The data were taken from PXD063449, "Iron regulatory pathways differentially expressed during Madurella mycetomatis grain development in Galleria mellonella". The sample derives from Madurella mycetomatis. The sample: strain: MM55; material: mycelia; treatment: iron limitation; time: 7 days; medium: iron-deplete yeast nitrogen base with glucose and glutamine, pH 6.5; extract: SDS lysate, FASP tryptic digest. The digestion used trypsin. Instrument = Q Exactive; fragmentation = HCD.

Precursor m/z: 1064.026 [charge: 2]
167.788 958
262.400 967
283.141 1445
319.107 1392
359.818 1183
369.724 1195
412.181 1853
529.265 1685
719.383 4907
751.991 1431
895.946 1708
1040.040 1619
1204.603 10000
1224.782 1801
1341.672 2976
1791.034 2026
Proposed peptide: EAAGTVVSAHPSVSDAFPAGTR - toss-up, 60%
Measured neutral mass: 2126.037 Da
Peak assignments: [(412.181, "b5-H2O"), (529.265, "b6"), (719.383, "y7"), (1204.603, "y12"), (1341.672, "y13")]